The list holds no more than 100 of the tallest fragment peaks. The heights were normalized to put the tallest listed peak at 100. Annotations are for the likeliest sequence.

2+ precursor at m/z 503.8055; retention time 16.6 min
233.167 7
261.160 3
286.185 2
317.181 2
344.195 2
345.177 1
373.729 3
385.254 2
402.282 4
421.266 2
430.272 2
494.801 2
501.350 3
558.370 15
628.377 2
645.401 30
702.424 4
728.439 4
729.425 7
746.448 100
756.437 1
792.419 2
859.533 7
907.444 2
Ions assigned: 402.282 [y(3)]; 501.350 [y(4)]; 558.370 [y(5)]; 645.401 [y(6)]; 746.448 [y(7)]; 373.729 [y(7)++]; 859.533 [y(8)]; 430.272 [y(8)++]; 261.160 [b(2)]; 286.185 [y(2)-NH3]; 385.254 [y(3)-NH3]; 628.377 [y(6)-NH3]; 728.439 [y(7)-H2O]; 729.425 [y(7)-NH3]; 421.266 [y(8)-H2O++]; 344.195 [b(3)-H2O]; 233.167 [a(2)]; 494.801 [precursor-H2O++]; 345.177 [internal TSGV]
Call: FITSGVVKR [99%]
Modified residues: none | Molecular formula: C46H79N13O12 | Error: -0.7 ppm | Bonds covered: 6 of 8 | Order not shown by the fragments: V7-R9

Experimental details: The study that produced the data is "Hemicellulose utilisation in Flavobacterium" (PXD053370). The specimen is from Flavobacterium sp. F52. Experimental condition: strain: DSM2064 (UW101); material: whole cells; medium: minimal A medium with glucose. Proteins were digested with trypsin. Acquired on Orbitrap Fusion.